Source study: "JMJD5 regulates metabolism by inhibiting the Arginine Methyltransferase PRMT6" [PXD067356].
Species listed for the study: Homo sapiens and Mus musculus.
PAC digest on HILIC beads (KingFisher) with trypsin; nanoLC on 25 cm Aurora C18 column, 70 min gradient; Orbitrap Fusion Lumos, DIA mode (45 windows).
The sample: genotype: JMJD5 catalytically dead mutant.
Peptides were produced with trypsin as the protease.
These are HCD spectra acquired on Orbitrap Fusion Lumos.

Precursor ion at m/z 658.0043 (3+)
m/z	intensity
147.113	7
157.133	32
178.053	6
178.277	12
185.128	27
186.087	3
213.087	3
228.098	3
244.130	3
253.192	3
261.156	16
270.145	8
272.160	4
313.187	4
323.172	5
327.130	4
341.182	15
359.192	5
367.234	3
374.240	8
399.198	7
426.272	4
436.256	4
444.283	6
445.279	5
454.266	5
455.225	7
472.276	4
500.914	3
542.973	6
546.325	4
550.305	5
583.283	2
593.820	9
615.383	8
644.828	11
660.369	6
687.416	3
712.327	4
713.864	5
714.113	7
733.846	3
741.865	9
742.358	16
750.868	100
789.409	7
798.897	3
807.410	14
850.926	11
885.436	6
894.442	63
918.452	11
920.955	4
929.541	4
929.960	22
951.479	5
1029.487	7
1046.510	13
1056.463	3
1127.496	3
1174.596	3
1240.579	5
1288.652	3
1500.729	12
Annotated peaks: 147.113 y1 +K, 261.156 y2 +N, 374.240 y3 +L, 445.279 y4 +A, 546.325 y5 +T, 660.369 y6 +N, 789.409 y7 +E, 918.452 y8 +E, 1046.510 y9 +Q, 1174.596 y10 +K, 1288.652 y11 +N, 644.828 y11^2, 1500.729 y13 +PD, 750.868 y13^2, 807.410 y14^2 +L, 850.926 y15^2 +S, 894.442 y16^2 +S, 929.960 y17^2 +A, 185.128 b2 +LA, 272.160 b3 +S, 359.192 b4 +S, 472.276 b5 +L, 244.130 y2-NH3, 1029.487 y9-NH3, 741.865 y13-H2O^2, 742.358 y13-NH3^2, 798.897 y14-NH3^2, 885.436 y16-H2O^2, 920.955 y17-H2O^2, 341.182 b4-H2O, 454.266 b5-H2O, 157.133 a2, 444.283 a5, 213.087 int. PD, 327.130 int. PDN, 455.225 int. PDNK, 583.283 int. PDNKQ, 712.327 int. PDNKQE
Assignment: LASSLPDNKQEENTALNK (0.99)
Elemental formula: C82H138N24O32
Theoretical neutral mass: 1970.9909 Da
Matched intensity: 79%
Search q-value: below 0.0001
Source protein: Centrosome-associated protein 350 (CEP350, Q5VT06)
Protein's organism: Homo sapiens
Neutral mass: 1970.991 Da